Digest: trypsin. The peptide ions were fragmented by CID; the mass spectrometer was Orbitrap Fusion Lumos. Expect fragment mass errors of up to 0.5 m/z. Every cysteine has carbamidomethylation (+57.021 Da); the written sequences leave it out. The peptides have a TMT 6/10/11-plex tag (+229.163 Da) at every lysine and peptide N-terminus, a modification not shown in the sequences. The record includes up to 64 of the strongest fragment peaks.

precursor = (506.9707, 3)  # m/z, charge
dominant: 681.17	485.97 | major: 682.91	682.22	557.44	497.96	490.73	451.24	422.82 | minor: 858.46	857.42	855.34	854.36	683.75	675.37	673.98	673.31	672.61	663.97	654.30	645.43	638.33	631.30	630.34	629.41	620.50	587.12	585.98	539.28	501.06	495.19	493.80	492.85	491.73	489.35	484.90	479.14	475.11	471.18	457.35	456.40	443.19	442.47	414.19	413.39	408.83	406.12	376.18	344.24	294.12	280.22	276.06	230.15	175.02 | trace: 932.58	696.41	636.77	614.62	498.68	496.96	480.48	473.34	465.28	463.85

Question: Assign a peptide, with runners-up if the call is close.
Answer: KQEGIVGSSR
Probability correct: 0.98

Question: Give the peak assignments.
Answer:
406.12 → y4
422.82 → b3++
451.24 → b4++
501.06 → precursor-H2O+++
557.44 → b6++
585.98 → b7++
620.50 → b8-H2O++
629.41 → b8++
663.97 → b9-H2O++
675.37 → y7
932.58 → y9

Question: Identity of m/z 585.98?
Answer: m/z: 585.98 | Ion: b7++ | Description: the first 7 residues (KQEGIVG), charge 2+

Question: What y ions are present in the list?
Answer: y4, y7 and y9.